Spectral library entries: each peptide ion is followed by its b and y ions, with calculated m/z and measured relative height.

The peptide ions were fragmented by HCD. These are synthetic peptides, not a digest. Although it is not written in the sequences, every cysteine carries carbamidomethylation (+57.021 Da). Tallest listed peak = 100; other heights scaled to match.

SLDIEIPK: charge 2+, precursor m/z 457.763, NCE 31
147.11	24	y1
201.12	56	b2
244.17	100	y2
316.15	17	b3
357.25	9	y3
414.25	10	y7^2
486.29	17	y4
558.28	6	b5
599.38	13	y5
671.36	1	b6
714.40	79	y6
768.41	1	b7
827.49	1	y7

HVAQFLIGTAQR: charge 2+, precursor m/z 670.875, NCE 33
175.12	22	y1
237.13	43	b2
303.18	1	y2
308.17	7	b3
374.21	1	y3
436.23	4	b4
475.26	1	y4
532.28	13	y5
583.30	3	b5
645.37	8	y6
696.38	4	b6
758.45	14	y7
809.47	1	b7
905.52	17	y8
1033.58	16	y9
1104.62	100	y10
1203.68	18	y11

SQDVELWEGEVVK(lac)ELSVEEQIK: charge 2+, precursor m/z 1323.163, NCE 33
147.11	11	y1
216.10	49	b2
260.20	19	y2
331.12	100	b3
388.26	11	y3
430.19	18	b4
517.30	25	y4
559.24	30	b5
646.34	47	y5
672.32	16	b6
745.41	17	y6
832.44	45	y7
858.40	10	b7
945.53	28	y8
987.44	7	b8
1074.57	25	y9
1274.68	30	y10
1373.75	28	y11
1472.82	16	y12
1658.88	25	y14
1787.93	17	y15
1974.01	7	y16

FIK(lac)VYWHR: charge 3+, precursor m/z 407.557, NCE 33
175.12	48	y1
312.18	35	y2
461.28	16	b3
498.26	46	y3
661.32	100	y4
760.39	66	y5
960.51	19	y6